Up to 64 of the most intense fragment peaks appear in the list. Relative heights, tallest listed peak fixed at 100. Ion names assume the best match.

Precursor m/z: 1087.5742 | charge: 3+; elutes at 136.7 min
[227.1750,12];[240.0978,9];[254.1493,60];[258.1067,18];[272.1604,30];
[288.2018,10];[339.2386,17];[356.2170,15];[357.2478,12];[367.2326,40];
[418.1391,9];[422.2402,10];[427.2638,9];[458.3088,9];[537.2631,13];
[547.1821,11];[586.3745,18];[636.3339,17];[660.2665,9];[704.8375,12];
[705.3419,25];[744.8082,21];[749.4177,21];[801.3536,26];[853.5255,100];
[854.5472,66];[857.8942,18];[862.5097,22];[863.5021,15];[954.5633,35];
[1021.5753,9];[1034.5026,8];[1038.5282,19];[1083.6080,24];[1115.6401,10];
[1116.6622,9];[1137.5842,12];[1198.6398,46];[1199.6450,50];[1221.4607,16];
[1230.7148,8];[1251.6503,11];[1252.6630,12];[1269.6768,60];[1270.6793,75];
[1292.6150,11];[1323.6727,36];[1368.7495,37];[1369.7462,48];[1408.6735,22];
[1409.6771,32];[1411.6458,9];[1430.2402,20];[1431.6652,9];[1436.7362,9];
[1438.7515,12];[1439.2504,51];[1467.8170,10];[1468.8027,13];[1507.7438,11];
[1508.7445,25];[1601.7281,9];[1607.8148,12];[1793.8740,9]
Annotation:
* 288.20 = y2 +LR
* 458.31 = y4 +AV
* 586.37 = y5 +Q
* 853.53 = y8 +PAV
* 427.26 = y8^2+
* 954.56 = y9 +T
* 1083.61 = y10 +E
* 1198.64 = y11 +D
* 1269.68 = y12 +A
* 1368.75 = y13 +V
* 1467.82 = y14 +V
* 272.16 = b3 +ALS
* 1252.66 = y12-NH3
* 254.15 = b3-H2O
* 367.23 = b4-H2O
* 1115.64 = b11-H2O
* 418.14 = internal C[Carbamidomethyl]EQ
* 422.24 = internal IPPN
* 537.26 = internal PPNID
* 547.18 = internal C[Carbamidomethyl]EQE
* 636.33 = internal PPNIDV
* 1199.65 = y11 M+1
* 1270.68 = y12 M+1
* 1369.75 = y13 M+1
Interpretation: ALSIPPNIDVLLC[Carbamidomethyl]EQEVVADETPAVQAVLR with an M+1 precursor
Confidence in the match: 0.65
Also possible: ALSIPPNIDVLLC[Carbamidomethyl]EQ[Deamidated]EVVADETPAVQAVLR, probability 0.15; ALSIPPN[Deamidated]IDVLLC[Carbamidomethyl]EQEVVADETPAVQAVLR, probability 0.10
Measured neutral mass: 3259.701 Da (M+1 peak)

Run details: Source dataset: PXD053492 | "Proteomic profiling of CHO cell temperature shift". The biological material was derived from Cricetulus griseus. Sample conditions: strain: CHO-K1 (monoclonal antibody producing); material: cells; medium: SFM-II; treatment: temperature shift to 31 °C. The digesting enzyme was trypsin. Spectra were recorded on Orbitrap Eclipse using HCD fragmentation.